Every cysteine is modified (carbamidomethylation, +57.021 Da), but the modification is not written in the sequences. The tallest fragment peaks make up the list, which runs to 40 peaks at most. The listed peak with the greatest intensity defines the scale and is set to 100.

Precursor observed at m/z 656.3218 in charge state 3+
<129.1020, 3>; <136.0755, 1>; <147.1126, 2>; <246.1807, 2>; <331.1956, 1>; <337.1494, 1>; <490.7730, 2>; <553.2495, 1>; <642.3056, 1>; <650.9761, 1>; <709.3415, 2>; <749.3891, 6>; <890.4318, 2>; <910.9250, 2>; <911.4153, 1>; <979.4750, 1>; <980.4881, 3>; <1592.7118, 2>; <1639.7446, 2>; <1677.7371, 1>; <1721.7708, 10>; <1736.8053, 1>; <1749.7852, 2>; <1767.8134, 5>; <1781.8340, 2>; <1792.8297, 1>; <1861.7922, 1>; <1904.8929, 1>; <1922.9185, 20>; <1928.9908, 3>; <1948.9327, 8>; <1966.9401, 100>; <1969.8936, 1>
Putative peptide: AKQTLENERGELANEVK plus a calcium ion in place of two protons (+37.947 Da), site not determined, 40%; alternatively anything else, 60%
Peak annotations:
| m/z | ion |
|---|---|
| 129.1020 | y1-H2O |
| 147.1126 | y1 |
| 246.1807 | y2 |
| 910.9250 | b16++ |
| 1592.7118 | b14 |
| 1639.7446 | y14 |
| 1721.7708 | b15 |
| 1749.7852 | y15-H2O |
| 1767.8134 | y15 |
| 1966.9401 | p |

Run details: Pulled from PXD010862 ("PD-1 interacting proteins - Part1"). The origin of the sample is Mus musculus. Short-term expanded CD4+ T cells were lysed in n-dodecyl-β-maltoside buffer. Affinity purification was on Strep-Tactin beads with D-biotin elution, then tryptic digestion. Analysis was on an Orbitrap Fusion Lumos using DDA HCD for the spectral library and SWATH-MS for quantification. Conditions of this sample: material: CD4+ effector T cells; extract: Strep-Tactin affinity purification of PD-1 complexes. Cleavage enzyme: trypsin. Instrument: Orbitrap Fusion Lumos. Note that fragments of known charge are reported as if singly charged.